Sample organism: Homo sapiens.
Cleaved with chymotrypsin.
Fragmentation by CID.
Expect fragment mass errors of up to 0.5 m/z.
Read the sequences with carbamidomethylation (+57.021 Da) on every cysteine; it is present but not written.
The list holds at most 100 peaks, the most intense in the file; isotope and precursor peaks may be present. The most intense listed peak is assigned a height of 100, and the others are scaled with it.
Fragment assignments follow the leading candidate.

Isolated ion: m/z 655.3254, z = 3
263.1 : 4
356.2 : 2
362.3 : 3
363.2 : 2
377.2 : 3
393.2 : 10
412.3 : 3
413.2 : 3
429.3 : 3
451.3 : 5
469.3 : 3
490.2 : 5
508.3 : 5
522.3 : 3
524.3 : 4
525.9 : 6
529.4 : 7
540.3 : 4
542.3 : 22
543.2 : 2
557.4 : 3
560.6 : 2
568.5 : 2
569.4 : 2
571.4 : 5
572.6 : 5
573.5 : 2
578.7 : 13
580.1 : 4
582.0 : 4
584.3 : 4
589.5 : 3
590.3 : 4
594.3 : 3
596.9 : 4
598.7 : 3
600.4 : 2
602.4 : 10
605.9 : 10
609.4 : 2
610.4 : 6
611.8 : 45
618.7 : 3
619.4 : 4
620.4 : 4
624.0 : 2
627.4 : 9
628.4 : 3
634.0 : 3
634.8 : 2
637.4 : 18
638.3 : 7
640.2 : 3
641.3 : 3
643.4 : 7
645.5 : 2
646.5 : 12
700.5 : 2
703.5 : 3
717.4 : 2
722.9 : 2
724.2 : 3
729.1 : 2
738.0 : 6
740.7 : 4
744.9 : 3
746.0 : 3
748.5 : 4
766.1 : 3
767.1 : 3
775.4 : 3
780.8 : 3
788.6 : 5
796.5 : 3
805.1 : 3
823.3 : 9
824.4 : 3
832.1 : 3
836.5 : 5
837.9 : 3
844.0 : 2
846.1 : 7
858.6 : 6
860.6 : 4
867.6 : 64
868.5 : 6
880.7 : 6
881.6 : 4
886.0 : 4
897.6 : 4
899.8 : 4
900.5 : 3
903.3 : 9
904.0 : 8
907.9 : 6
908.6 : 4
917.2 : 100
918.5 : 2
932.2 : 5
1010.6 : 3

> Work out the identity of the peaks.
- 903.3: y17++
- 490.2: b5+
- 724.2: b7+
- 823.3: b8+
- 646.5: b12++
- 867.6: b17++
- 578.7: b17+++
- 917.2: b18++
- 611.8: b18+++
- 542.3: y6-NH3+
- 543.2: y6-NH3+ M+1
- 824.4: b8+ M+1

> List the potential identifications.
TGDDTPHVPDEKLGEAAVL
Estimated probability: 0.99

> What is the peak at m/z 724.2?
That peak, m/z 724.2, is b7+: the first 7 residues (TGDDTPH), charge 1+.

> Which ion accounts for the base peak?
It is b18++ at m/z 917.2: the first 18 residues (TGDDTPHVPDEKLGEAAV), charge 2+.

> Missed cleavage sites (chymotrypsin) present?
The sequence shows 1: after L13.